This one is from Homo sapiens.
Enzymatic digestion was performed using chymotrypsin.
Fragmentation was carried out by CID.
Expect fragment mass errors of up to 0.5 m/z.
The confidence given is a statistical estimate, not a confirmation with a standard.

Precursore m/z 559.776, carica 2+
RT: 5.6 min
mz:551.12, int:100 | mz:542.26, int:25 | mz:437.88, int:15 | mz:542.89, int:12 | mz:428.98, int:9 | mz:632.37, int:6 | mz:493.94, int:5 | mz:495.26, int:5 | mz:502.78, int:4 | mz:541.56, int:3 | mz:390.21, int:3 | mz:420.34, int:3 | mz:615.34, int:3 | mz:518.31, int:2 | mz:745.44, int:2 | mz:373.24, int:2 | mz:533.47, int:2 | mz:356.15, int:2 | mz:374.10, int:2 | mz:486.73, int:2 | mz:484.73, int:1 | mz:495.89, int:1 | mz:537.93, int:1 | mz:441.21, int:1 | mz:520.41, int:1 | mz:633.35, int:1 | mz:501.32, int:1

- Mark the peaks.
  551.12 (parent-H2O^2) | 437.88 (y7^2) | 428.98 (y7-H2O^2) | 632.37 (y5) | 495.26 (y8^2) | 390.21 (y3) | 615.34 (y5-NH3) | 518.31 (y4) | 745.44 (y6) | 356.15 (b3-H2O) | 374.10 (b3) | 633.35 (y5 M+1)

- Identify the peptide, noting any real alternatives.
  EDEINKRTN
Confidence: 99%

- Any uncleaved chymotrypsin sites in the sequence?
  Missed sites: 0.